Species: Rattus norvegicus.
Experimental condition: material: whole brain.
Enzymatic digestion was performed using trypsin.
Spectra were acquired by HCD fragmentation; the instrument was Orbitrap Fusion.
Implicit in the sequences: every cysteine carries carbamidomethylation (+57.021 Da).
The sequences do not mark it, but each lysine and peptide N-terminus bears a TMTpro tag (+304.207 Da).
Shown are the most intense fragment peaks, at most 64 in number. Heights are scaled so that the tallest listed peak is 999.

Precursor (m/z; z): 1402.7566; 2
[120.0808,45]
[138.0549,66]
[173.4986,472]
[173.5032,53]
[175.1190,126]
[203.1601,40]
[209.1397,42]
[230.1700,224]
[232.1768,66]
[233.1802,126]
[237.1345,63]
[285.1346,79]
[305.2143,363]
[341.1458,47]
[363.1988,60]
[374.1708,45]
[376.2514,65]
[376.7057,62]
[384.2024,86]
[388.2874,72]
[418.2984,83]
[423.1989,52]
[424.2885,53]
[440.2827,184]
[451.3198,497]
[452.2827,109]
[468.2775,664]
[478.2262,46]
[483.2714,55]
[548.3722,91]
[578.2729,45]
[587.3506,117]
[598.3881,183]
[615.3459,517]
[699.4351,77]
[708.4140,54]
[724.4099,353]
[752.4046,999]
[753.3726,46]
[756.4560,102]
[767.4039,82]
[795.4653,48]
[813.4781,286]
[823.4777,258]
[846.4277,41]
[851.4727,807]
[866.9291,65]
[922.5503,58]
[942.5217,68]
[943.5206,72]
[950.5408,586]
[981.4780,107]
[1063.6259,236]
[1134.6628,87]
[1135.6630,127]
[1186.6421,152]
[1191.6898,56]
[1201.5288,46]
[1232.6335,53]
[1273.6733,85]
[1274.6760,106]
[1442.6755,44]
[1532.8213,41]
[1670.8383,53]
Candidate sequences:
  YFHVVIAGPQDSPFEGGTFK 90%
PTMs: only the fixed ones
Elemental formula: C120[13C]14H196N26[15N]4O35
Calculated monoisotopic mass: 2803.4830 Da
Residues whose order the peaks leave open: P9-D11, P13-F14
Ions assigned: {"120.08": "imm(F)", "209.14": "int HV-CO", "237.13": "int HV", "285.13": "int FH", "305.21": "tag ion", "341.15": "int PQD", "374.17": "int PFE", "384.20": "int FHV", "440.28": "a1", "451.32": "y1", "468.28": "b1", "483.27": "int FHVV", "587.35": "a2", "598.39": "y2", "615.35": "b2", "699.44": "y3", "724.41": "a3", "752.40": "b3", "756.46": "y4", "795.47": "y5-H2O", "813.48": "y5", "823.48": "a4", "851.47": "b4", "922.55": "a5", "942.52": "y6", "943.52": "y6 13C", "950.54": "b5", "1063.63": "b6", "1134.66": "b7", "1186.64": "y8", "1191.69": "b8", "1273.67": "y9", "1274.68": "y9 13C", "1670.84": "y13"}